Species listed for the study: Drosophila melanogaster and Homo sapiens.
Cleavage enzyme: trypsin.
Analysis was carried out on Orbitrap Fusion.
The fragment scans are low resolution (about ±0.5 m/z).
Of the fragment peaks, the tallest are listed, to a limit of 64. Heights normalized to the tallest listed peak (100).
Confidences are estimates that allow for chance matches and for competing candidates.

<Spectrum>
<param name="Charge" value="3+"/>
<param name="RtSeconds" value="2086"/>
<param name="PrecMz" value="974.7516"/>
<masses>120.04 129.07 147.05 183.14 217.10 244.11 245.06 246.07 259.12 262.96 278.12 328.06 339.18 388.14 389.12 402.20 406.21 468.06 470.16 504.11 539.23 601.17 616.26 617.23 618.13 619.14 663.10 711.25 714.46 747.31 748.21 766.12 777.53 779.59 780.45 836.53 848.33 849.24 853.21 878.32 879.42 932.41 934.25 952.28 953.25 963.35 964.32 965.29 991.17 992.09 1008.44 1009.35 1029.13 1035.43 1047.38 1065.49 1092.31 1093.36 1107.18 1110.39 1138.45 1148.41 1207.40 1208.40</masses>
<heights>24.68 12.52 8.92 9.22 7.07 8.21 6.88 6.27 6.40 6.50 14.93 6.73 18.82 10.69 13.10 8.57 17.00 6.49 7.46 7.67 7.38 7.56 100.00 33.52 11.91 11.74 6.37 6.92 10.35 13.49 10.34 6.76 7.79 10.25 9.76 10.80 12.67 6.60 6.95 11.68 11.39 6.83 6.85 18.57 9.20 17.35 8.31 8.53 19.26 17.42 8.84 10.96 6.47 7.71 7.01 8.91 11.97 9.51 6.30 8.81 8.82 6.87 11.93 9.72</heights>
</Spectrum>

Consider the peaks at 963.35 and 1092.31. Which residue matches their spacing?
Gap: 128.96 | Match: glutamate (E) | Residue mass: 129.04

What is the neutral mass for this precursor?
(m/z − 1.00728) × 3 = 2921.233 Da.

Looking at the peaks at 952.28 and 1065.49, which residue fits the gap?
The match is leucine or isoleucine (L/I): gap 113.21, residue mass 113.08.

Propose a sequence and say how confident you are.
LSSDTDFDALEEGGMFDEDTMPIQMK
P(correct): 0.99
Other contenders: -

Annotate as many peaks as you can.
120.04 is imm(F), 129.07 is y1-H2O+, 147.05 is y1+, 278.12 is y2+, 388.14 is y3-H2O+, 389.12 is y3-NH3+, 406.21 is y3+, 504.11 is b5+, 601.17 is b6-H2O+, 616.26 is y5+, 617.23 is y5+ isotope, 747.31 is y6+, 766.12 is b7+, 848.33 is y7+, 853.21 is a8+, 934.25 is b9-H2O+, 952.28 is b9+, 953.25 is b9+ isotope, 963.35 is y8+, 964.32 is y8+ isotope, 1047.38 is b10-H2O+, 1065.49 is b10+, 1092.31 is y9+, 1093.36 is y9+ isotope, 1207.40 is y10+, 1208.40 is y10+ isotope